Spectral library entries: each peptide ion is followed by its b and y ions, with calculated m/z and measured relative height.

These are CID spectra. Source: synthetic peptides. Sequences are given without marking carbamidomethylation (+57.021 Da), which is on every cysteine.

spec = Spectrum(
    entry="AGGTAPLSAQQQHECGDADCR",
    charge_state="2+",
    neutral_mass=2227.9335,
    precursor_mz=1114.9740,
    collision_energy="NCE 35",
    mass_to_charge=[936.3916,1894.7985,1708.7344,1050.9447,335.1496,521.2137,982.3353,982.4952,853.2927,1376.6553,1247.4528,1247.6127,726.3781,971.9102,1661.6390,1503.5699,1574.6071,1375.5114,1871.7759,1536.6859,1079.4554,831.3232,854.4366,854.8708,693.2621,1022.4340,1779.7715,887.8652,787.8072,1119.3942,450.1765,636.2406,1593.7074,655.3409,947.9028,1774.7231,797.3574,768.8466,890.3894,688.2593,688.8313,752.2886,455.2249,1027.9182],
    intensity=[100.0,43.1,35.6,35.4,33.9,33.8,32.2,32.2,30.4,29.4,29.4,29.4,20.9,18.1,18.0,16.4,15.7,14.6,14.0,12.4,11.9,11.7,10.1,10.1,8.9,6.7,6.5,6.0,5.4,5.3,5.2,5.0,3.4,3.2,2.7,1.8,1.8,1.8,1.8,1.4,1.4,0.8,0.8,0.5],
    ion=["y16++","b19","b17","y19++","y2","y4","y8","b11","y7","b14","y10","b13","b9","y17++","y14","y12","y13","y11","y16","b15","y20++","y14++","b10","b17++","y6","y18++","b18","y15++","y13++","y9","y3","y5","b16","b8","b19++","y15","b16++","b15++","b18++","y11++","b14++","y12++","b6","b20++"]
)

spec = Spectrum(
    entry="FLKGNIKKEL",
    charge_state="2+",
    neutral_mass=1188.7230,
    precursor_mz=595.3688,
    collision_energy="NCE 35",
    mass_to_charge=[529.8215,465.2926,465.3002,801.4828,801.4981,929.5778,929.5931,521.8346,389.2395,389.2547,673.4032,517.3344,560.3191,446.2762,261.1445,261.1598,1058.6357,744.4614,630.4185,401.2451,401.2527,1042.6619,372.7343],
    intensity=[100.0,72.1,72.1,63.0,63.0,62.4,62.4,24.1,22.8,22.8,19.2,15.6,11.0,8.6,8.6,8.6,6.4,5.4,5.1,3.1,3.1,2.4,1.8],
    ion=["b9++","y8++","b8++","y7","b7","y8","b8","y9++","y3","b3","b6","y4","b5","b4","y2","b2","b9","y6","y5","y7++","b7++","y9","y6++"]
)

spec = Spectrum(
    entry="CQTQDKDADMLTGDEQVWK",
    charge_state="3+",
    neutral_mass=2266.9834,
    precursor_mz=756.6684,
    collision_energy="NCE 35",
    mass_to_charge=[962.4578,861.4101,704.2976,653.7737,968.4066,1061.4463,1062.4156,597.2317,804.3887,531.7115,333.1921,990.4544,918.8724,1075.5419,481.7325,790.3218,538.2745,689.3617,1193.4562,854.8431,732.8083,633.2297,560.3191,432.2605,947.3887,1306.5402,939.9305,518.2028,876.3516,289.0965,603.7948,761.3246,474.1980,1054.4836,661.3083,1206.5823,431.2087,390.1442,438.6794,1321.6093,381.1660,345.1845,1407.5879,1579.6364,1392.6464,1507.6733],
    intensity=[100.0,89.4,75.4,70.5,51.4,42.8,34.4,30.0,23.1,20.1,17.2,16.4,15.3,14.8,13.0,11.9,10.9,9.4,9.1,8.9,8.5,7.8,7.6,7.3,5.8,5.7,5.0,4.9,4.7,4.1,3.9,2.9,2.4,2.4,2.2,1.9,1.9,1.6,1.5,1.0,0.7,0.5,0.3,0.3,0.1,0.1],
    ion=["y8","y7","b12++","b11++","b17++","b18++","b9","b10++","y6","b9++","y2","y17++","b16++","y9","y8++","b14++","y9++","y5","b10","b15++","b13++","b5","y4","y3","b8","b11","y16++","b4","b7","b2","y10++","b6","b8++","y18++","y11++","y10","y7++","b3","b7++","y11","b6++","y5++","b12","b14","y12","y13"]
)

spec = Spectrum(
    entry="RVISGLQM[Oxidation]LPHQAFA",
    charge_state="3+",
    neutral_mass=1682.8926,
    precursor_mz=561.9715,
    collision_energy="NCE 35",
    mass_to_charge=[724.3956,797.9297,507.7919,670.3307,529.7581,451.2498,624.8477,513.3143,237.1234,783.4148,626.3984,556.3182,465.7287,377.7321,436.2191,754.4570,930.4502,688.8770,456.2929,586.3000,313.7029,369.2609,392.2110,901.4924,658.3268,764.4030,714.8688,573.2780,335.6690,1014.5765,308.1605,185.1341,257.1608,256.1768,287.1426,1058.5088],
    intensity=[100.0,63.3,23.2,11.9,10.5,9.9,9.1,6.1,6.0,4.4,4.0,3.3,3.3,3.3,3.1,3.0,3.0,3.0,2.8,2.6,2.6,2.3,2.2,1.9,1.6,1.5,1.3,1.2,1.1,0.9,0.8,0.8,0.7,0.5,0.3,0.1],
    ion=["b13++","b14++","b9++","y6","y9++","b8++","b11++","b5","y2","y7","b6","b10++","y8++","b7++","y4","b7","y8","b12++","b4","y10++","b6++","b3","y7++","b8","y12++","y14++","y13++","y5","y6++","b9","y3","b3++","b5++","b2","y5++","y9"]
)

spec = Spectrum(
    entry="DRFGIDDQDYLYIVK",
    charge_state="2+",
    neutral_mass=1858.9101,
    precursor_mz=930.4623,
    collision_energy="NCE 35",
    mass_to_charge=[872.9489,819.3632,1062.4487,704.3362,798.4760,751.3333,1501.6594,1338.5961,669.8017,1614.7434,913.5029,1156.5885,1041.5615,1713.8119,1225.5120,522.3286,807.8754,857.4096,589.3093,613.2596,359.2653,947.4218,794.8983,1271.6154,635.4127,1588.7893,636.3113,474.2145,721.3641,1441.7209,531.7280,476.2252,457.2551,272.1353,410.1852,419.2037,521.2844,1384.6995],
    intensity=[100.0,47.4,47.2,45.6,45.4,36.1,31.0,30.3,29.8,28.5,28.3,27.8,24.0,14.8,12.3,11.8,8.9,8.7,8.5,8.1,6.7,6.5,6.1,5.8,5.0,4.3,3.5,2.8,2.1,2.0,1.9,1.7,1.5,1.2,1.2,1.2,0.7,0.6],
    ion=["y14++","b7","b9","b6","y6","b12++","b12","b11","b11++","b13","y7","y9","y8","b14","b10","y4","b13++","b14++","b5","b10++","y3","b8","y13++","y10","y5","y13","y10++","b8++","y12++","y12","b9++","b4","y7++","b2","b7++","b3","y8++","y11"]
)

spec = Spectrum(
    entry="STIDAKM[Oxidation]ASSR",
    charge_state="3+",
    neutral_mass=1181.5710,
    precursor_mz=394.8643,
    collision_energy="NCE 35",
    mass_to_charge=[497.7529,441.2109,383.6974,189.0870,284.1314,417.1980,417.7049,382.1864,420.2201,349.1830,548.2768,348.1789,302.1711,567.2555,262.1510,461.2209,616.3301,175.0951,175.1190,488.2351,504.7370,308.6687,210.6137,763.3655,766.3876,695.3505,881.4146],
    intensity=[100.0,32.9,21.5,11.6,9.2,2.9,2.9,2.6,2.5,2.4,1.8,1.3,1.0,0.9,0.8,0.7,0.7,0.6,0.6,0.5,0.3,0.3,0.2,0.1,0.1,0.1,0.1],
    ion=["y9++","y8++","y7++","b2","y5++","b4","b8++","b7++","y4","y3","y10++","y6++","b3","y5","y2","b9++","b6","y3++","y1","b5","b10++","b6++","y4++","b7","y7","y6","y8"]
)

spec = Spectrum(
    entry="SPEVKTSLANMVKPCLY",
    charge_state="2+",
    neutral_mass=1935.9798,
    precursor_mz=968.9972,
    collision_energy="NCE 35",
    mass_to_charge=[1385.7457,913.4989,680.3436,842.4618,552.2487,1257.6508,910.4525,925.4811,878.4602,779.4120,812.4335,876.9548,1024.4955,541.2980,1158.5823,642.3457,1396.6963,1095.5326,1295.6487,1524.7913,693.3765,1027.5419,729.3777,1208.6166,413.2031,648.3279,514.2745,629.3290,548.2699,314.1347,455.1959,457.2531,1623.8597,1482.7985,295.1652],
    intensity=[100.0,72.8,68.7,65.8,64.0,63.4,58.4,51.1,51.0,38.2,36.5,30.2,30.0,28.2,27.7,27.4,26.4,24.9,24.0,22.7,21.5,20.4,18.5,17.4,15.6,15.6,9.9,8.6,8.3,7.5,7.5,4.4,1.5,1.5,1.2],
    ion=["b13","b9","y5","b8","y4","b12","y7","y16++","b16++","y6","y14++","y15++","y8","b5","b11","b6","y12","y9","y11","y13","b13++","b10","b7","y10","b4","y11++","b10++","b12++","y9++","b3","y3","b9++","y14","b14","y2"]
)

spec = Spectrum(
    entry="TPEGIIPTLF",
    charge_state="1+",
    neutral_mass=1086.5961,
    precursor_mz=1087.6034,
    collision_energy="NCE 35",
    mass_to_charge=[922.5244,611.3399,477.2708,498.2558,809.4404,590.3548,385.1718,708.3926,889.5029,986.5557,760.4603,703.4389,328.1503,380.2180],
    intensity=[100.0,98.8,30.2,24.4,23.6,16.4,6.3,3.5,2.5,2.5,1.5,0.8,0.8,0.6],
    ion=["b9","b6","y4","b5","b8","y5","b4","b7","y8","y9","y7","y6","b3","y3"]
)

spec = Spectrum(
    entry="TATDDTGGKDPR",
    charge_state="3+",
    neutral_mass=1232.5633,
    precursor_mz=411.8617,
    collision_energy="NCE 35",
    mass_to_charge=[481.7067,272.1717,531.2465,572.3151,286.6612,530.2331,173.0921,504.1936,365.6957,389.1667,175.1190,515.2936,480.7227,387.1987,315.1719,274.1397,629.3365,258.1505,662.2628,424.1932,605.2413,423.2092,194.1030,719.2842,730.3842,1059.4589],
    intensity=[100.0,91.3,32.1,23.0,13.6,6.8,5.8,5.7,4.7,4.6,4.3,4.1,4.0,3.3,2.8,2.0,1.8,1.7,1.5,1.0,1.0,0.6,0.5,0.2,0.2,0.1],
    ion=["b10++","y2","y10++","y5","y5++","b11++","b2","b5","y7++","b4","y1","y4","y9++","y3","y6++","b3","y6","y4++","b7","b9++","b6","y8++","y3++","b8","y7","b11"]
)